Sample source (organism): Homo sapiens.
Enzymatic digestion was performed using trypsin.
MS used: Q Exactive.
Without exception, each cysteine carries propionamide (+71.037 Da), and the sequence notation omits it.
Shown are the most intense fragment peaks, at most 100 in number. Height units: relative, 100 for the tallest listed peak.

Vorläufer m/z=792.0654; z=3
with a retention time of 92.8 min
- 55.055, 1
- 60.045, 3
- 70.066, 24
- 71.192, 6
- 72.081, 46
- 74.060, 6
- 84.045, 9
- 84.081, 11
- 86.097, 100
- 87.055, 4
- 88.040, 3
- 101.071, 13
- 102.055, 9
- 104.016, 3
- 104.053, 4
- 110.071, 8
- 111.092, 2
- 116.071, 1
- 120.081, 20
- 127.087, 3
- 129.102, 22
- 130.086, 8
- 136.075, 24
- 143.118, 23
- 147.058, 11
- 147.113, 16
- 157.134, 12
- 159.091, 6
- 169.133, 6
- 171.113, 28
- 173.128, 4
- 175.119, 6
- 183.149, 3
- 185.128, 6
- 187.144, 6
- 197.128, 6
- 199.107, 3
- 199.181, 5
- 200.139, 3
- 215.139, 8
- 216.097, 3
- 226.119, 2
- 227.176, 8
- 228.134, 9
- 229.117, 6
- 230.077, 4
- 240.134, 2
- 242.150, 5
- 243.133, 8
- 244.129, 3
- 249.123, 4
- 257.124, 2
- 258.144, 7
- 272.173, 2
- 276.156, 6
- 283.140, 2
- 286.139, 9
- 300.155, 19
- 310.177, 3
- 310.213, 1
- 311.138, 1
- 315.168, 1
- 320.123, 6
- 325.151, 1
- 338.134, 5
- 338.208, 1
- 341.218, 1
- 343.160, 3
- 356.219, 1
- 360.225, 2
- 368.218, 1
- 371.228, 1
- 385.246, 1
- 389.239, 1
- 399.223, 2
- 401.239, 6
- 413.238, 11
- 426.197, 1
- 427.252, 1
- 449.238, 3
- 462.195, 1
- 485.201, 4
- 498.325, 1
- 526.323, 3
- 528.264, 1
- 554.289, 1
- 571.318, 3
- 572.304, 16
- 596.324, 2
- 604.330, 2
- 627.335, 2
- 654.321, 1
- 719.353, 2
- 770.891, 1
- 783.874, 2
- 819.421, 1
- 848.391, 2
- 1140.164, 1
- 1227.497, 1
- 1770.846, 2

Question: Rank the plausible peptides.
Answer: AVELLGDIVQNCSLEDSQIEK
P(correct): 99%

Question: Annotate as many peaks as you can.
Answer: Imm-S = 60.045; Imm-V = 72.081; y1^2 = 74.060; Imm-E-18 = 84.045; Imm-K-17 = 84.081; Imm-L/I = 86.097; Imm-N = 87.055; Imm-D = 88.040; Imm-Q = 101.071; Imm-E = 102.055; y1-18 = 129.102; y1-17 = 130.086; a2 = 143.118; y1 = 147.113; b2 = 171.113; int. LL-28 = 199.181; int. VQ-28 = 200.139; int. EL-28 = 215.139; int. SQ = 216.097; int. LL = 227.176; int. VQ = 228.134; int. VE = 229.117; int. QI = 242.150; int. EL = 243.133; y2-18 = 258.144; y2 = 276.156; int. LGD = 286.139; b3 = 300.155; int. ELL-18 = 338.208; int. IVQ = 341.218; int. ELL = 356.219; y3-18 = 371.228; a4 = 385.246; y3 = 389.239; int. LLGD = 399.223; b4 = 413.238; a5 = 498.325; b5 = 526.323; y5 = 604.330; y6 = 719.353; y7 = 848.391; b16 = 1770.846

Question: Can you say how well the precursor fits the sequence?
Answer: Calculation gives m/z 792.0651, hence an error of +0.4 ppm.